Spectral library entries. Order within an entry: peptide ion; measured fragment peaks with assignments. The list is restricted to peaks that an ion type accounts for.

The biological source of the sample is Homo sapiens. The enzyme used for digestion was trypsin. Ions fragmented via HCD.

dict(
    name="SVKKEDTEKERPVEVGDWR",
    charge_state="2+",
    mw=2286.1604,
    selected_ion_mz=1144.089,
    peakList=[(175.118,50,"y1"),(257.197,12,"internal-KK"),(344.170,27,"y2-NH3"),(361.197,1000,"y2"),(443.296,10,"b4"),(533.244,15,"y4"),(572.338,17,"b5"),(632.313,54,"y5"),(685.858,11,"y11^2"),(687.364,40,"b6"),(761.357,12,"y6"),(800.905,152,"y13^2"),(858.418,39,"y14^2"),(917.457,22,"b8"),(957.476,66,"y8"),(963.990,14,"b17^2"),(964.490,21,"b17^2 M+1"),(986.986,13,"y16^2"),(1045.551,11,"b9"),(1096.550,11,"y9-NH3"),(1113.577,34,"y9"),(1135.078,101,"p-H2O^2"),(1135.575,185,"p-NH3^2"),(1156.583,14,"b10-H2O"),(1174.590,20,"b10"),(1330.690,26,"b11"),(1370.704,15,"y11"),(1600.802,14,"y13"),(1655.849,26,"b14"),(1908.952,14,"b17-H2O"),(1909.956,24,"b17-NH3"),(1926.968,275,"b17")]
)
Confidence in the match: 99%

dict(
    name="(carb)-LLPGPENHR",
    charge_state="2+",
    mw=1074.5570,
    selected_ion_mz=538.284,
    peakList=[(127.086,41,"internal-PG-CO"),(129.102,450,"a1"),(155.081,83,"internal-PG"),(157.096,381,"b1"),(158.092,44,"y1-NH3"),(175.118,175,"y1"),(199.107,33,"internal-PE-CO"),(227.102,42,"internal-PE"),(242.185,24,"a2"),(244.092,26,"internal-EN"),(270.179,51,"b2"),(312.176,41,"y2"),(326.660,266,"y5^2"),(355.169,145,"y6^2"),(394.693,28,"y7-H2O^2"),(395.187,44,"y7-NH3^2"),(403.697,823,"y7^2"),(426.219,76,"y3"),(460.238,35,"y8^2"),(555.264,40,"y4"),(635.288,27,"y5-NH3"),(652.312,220,"y5"),(709.333,423,"y6"),(789.358,76,"y7-NH3"),(806.386,1000,"y7")]
)
Confidence in the match: 99%

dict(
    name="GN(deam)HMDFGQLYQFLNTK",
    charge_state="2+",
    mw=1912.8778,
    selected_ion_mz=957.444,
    peakList=[(110.071,526,"imm. H"),(120.081,157,"imm. F"),(129.102,170,"y1-H2O"),(130.086,45,"y1-NH3"),(136.075,203,"imm. Y"),(147.112,160,"y1"),(216.097,63,"internal-NT"),(228.134,43,"internal-LN"),(230.149,56,"y2-H2O"),(248.159,363,"y2"),(269.105,278,"internal-HM"),(282.119,63,"a3"),(292.101,1000,"b3-H2O"),(292.126,86,"internal-YQ"),(310.113,941,"b3"),(333.154,58,"internal-FGQ"),(344.191,56,"y3-H2O"),(345.174,274,"y3-NH3"),(362.203,585,"y3"),(384.134,179,"internal-N(deam)HM"),(413.161,77,"a4"),(423.145,56,"b4-H2O"),(439.197,75,"internal-YQF"),(441.153,161,"b4"),(446.239,45,"internal-FGQL"),(458.258,56,"y4-NH3"),(475.286,395,"y4"),(538.171,253,"b5-H2O"),(556.181,380,"b5"),(622.355,451,"y5"),(675.255,150,"a6"),(685.239,55,"b6-H2O"),(703.250,266,"b6"),(733.378,264,"y6-NH3"),(750.417,265,"y6"),(888.331,88,"b8"),(913.471,442,"y7"),(948.936,84,"p-NH3^2"),(1001.409,229,"b9"),(1026.558,213,"y8"),(1164.476,69,"b10"),(1211.631,271,"y10"),(1358.707,172,"y11"),(1473.734,247,"y12"),(1604.770,153,"y13")]
)
Confidence in the match: 99%